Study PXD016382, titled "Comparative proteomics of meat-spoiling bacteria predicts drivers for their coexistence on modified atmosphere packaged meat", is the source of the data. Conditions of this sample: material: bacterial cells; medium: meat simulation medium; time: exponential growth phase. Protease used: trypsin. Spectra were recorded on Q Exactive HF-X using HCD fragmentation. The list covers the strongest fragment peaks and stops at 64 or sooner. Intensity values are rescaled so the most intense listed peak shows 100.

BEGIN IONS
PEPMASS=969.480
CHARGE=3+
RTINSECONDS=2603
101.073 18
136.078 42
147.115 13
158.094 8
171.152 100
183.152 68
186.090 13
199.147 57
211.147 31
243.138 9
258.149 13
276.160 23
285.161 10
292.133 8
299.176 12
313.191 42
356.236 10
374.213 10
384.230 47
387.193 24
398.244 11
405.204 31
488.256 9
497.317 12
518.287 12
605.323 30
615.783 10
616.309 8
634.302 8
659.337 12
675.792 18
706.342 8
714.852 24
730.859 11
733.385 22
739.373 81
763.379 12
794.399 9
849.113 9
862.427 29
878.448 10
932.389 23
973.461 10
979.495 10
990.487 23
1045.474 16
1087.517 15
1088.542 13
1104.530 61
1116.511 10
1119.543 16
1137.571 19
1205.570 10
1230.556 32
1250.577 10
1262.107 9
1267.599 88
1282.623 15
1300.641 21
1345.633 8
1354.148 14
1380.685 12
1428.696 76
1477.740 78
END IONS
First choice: VVNAIDEHTGTYQPIYNQEQSIEEK as its M+1 isotope (prob. 0.90)
Formula: C126H193N33O46; Monoisotopic mass: 2904.3777 Da; Explained intensity: 87%; Observed mass: 2905.418 Da (M+1 peak); Order not shown by the fragments: D6-H8, G10-T11
Explained peaks:
- 147.115: y1
- 276.160: y2
- 405.204: y3
- 518.287: y4
- 605.323: y5
- 733.385: y6
- 862.427: y7
- 990.487: y8
- 1104.530: y9
- 1267.599: y10
- 634.302: y10++
- 1380.685: y11
- 1477.740: y12
- 739.373: y12++
- 1354.148: y23++
- 199.147: b2
- 313.191: b3
- 384.230: b4
- 497.317: b5
- 878.448: b8
- 979.495: b9
- 1137.571: b11
- 1300.641: b12
- 1428.696: b13
- 714.852: b13++
- 763.379: b14++
- 258.149: y2-H2O
- 387.193: y3-H2O
- 973.461: y8-NH3
- 1250.577: y10-NH3
- 730.859: y12-NH3++
- 794.399: y13-H2O++
- 1345.633: y23-NH3++
- 1282.623: b12-H2O
- 706.342: b13-NH3++
- 171.152: a2
- 356.236: a4
- 158.094: int(NA-CO)
- 183.152: int(PI-CO)
- 186.090: int(NA)
- 211.147: int(PI)
- 243.138: int(IE)
- 285.161: int(VNA)
- 292.133: int(YQ)
- 299.176: int(NAI)
- 374.213: int(PIY)
- 398.244: int(VNAI)
- 488.256: int(PIYN)
- 101.073: immonium Q
- 136.078: immonium Y